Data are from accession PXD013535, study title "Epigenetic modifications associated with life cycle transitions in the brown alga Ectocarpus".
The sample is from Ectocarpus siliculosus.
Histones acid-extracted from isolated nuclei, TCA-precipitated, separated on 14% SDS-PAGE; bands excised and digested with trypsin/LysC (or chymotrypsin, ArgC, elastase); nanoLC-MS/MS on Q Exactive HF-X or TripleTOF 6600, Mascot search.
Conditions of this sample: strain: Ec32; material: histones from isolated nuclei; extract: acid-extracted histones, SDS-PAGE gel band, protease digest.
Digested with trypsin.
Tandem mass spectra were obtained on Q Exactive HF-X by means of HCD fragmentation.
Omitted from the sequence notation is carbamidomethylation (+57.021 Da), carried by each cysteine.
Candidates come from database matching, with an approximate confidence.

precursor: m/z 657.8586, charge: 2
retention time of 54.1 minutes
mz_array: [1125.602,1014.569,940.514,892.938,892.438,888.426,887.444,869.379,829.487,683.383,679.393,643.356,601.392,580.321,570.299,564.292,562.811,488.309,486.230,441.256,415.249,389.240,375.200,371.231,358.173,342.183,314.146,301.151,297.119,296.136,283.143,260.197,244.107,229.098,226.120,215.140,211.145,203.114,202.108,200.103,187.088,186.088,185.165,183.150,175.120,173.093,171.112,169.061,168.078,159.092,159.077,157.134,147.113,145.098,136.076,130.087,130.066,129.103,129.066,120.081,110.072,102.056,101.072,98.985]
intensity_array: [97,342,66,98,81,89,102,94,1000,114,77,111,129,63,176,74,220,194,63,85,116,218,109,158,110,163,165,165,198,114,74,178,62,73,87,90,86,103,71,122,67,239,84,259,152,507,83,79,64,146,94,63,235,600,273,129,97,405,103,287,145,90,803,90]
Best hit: TAQGQPMLVELK
Match confidence: secure
Runners-up: none in contention
Molecular formula: C57H99N15O18S | Explained intensity: 65% | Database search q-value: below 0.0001 | Protein match: U6 snRNA-associated Sm-like protein LSm4 (LSm4, D7G8J7) | Species: Ectocarpus siliculosus | Residues the ladder does not order: T1-A2, P6-M7
Ions assigned: 101.072 is immonium Q, 102.056 is immonium E, 129.103 is y1-H2O, 130.087 is y1-NH3, 145.098 is a2, 147.113 is y1, 173.093 is b2, 186.088 is internal-QG, 200.103 is internal-AQ, 226.120 is internal-QP, 260.197 is y2, 283.143 is b3-H2O, 301.151 is b3, 314.146 is internal-QGQ, 342.183 is internal-PML, 358.173 is b4, 371.231 is y3-H2O, 389.240 is y3, 415.249 is y7++, 441.256 is internal-PMLV, 486.230 is b5, 488.309 is y4, 562.811 is y10-H2O++, 570.299 is internal-PMLVE, 601.392 is y5, 683.383 is internal-PMLVEL, 829.487 is y7, 940.514 is y8-NH3, 1014.569 is y9, 1125.602 is y10-NH3